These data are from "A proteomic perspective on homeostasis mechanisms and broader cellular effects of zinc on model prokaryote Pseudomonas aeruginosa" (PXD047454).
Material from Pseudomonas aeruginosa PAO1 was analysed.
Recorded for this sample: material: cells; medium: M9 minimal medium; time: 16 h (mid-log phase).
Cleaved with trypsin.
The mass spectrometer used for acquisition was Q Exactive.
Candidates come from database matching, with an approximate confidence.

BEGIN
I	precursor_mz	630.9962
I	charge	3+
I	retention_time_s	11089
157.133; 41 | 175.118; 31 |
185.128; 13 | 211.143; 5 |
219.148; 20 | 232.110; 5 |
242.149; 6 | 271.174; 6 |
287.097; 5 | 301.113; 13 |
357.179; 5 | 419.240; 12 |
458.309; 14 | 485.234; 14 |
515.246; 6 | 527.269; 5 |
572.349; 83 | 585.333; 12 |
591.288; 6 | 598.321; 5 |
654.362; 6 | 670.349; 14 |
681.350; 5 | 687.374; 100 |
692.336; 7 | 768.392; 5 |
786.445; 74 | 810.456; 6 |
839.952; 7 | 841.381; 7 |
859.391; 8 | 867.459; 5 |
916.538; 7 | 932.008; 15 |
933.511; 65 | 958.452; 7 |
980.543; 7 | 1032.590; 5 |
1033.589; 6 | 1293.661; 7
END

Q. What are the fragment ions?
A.
  175.118 y1 +R
  458.309 y4 +GLL
  572.349 y5 +N
  687.374 y6 +D
  786.445 y7 +V
  933.511 y8 +F
  1032.590 y9 +V
  1293.661 y11 +TC(+57.02)
  185.128 b2 +AI
  242.149 b3 +G
  357.179 b4 +D
  485.234 b5 +Q
  598.321 b6 +L
  859.391 b8 +TC(+57.02)
  958.452 b9 +V
  271.174 y2-NH3
  670.349 y6-NH3
  681.350 b7-H2O
  841.381 b8-H2O
  157.133 a2
  287.097 internal DNG
  301.113 internal GDQ
  1033.589 y9 isotope

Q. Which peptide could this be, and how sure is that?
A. {"AIGDQLTC(+57.02)VFVDNGLLR": "high"}

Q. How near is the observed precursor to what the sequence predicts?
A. With a calculated m/z of 630.9963, the error comes to -0.1 ppm.